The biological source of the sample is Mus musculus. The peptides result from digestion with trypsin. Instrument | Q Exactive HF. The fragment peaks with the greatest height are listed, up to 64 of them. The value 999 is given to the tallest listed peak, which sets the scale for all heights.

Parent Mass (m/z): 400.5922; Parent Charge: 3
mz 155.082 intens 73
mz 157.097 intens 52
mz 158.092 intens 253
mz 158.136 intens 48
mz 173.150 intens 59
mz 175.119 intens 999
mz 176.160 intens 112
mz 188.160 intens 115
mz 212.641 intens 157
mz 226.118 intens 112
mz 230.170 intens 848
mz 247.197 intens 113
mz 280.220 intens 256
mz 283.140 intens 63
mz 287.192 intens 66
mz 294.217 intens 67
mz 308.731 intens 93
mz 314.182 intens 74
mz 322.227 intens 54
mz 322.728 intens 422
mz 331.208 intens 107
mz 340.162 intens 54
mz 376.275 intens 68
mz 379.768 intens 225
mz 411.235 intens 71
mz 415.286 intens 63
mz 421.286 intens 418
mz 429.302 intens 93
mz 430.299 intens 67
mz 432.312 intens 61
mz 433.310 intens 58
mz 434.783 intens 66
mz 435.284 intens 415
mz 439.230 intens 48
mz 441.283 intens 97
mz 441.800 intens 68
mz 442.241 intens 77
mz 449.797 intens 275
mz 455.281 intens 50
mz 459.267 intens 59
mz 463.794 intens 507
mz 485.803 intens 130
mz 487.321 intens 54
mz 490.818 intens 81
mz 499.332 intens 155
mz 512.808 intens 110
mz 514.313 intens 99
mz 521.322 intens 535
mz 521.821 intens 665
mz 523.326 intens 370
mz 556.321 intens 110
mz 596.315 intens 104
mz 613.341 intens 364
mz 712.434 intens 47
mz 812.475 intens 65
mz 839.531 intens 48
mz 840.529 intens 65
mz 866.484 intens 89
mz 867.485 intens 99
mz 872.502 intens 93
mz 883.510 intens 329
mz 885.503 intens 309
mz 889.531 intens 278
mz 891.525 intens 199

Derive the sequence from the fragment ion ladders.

Taking the precursor at m/z 400.5922 with its charge of 3+, we get a neutral mass of 1198.755 Da.

y series, read from the C-terminus, starting from water plus a proton (19.018):
y1 175.119: +156.101 = R
y(n) 331.208: +156.089 = a gap, perhaps R, or G + V
y(n) 459.267: +128.059 = Q
y(n) 556.321: +97.054 = P
y(n) 613.341: +57.020 = G
MH+ - last y ion: 586.42 = K(+229.16) with the terminal +229.16

From these steps alone: (+229.16)-K(+229.16)GPQ{156.089}R.

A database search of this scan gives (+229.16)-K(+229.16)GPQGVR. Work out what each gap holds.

156.089 = GV (calculated 156.090)
The peptide's calculated mass is 1198.755 Da.

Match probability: 99%
Marked peaks:
175.12	y1
230.17	whole tag
463.79	b5++
322.73	b2++
435.28	b4++
613.34	y6
158.09	y1-NH3
556.32	y5
331.21	y3
596.32	y6-NH3
442.24	y4-NH3
314.18	y3-NH3
294.22	b1++
283.14	int(GPQ)
459.27	y4
340.16	int(GPQG)
455.28	b5-NH3++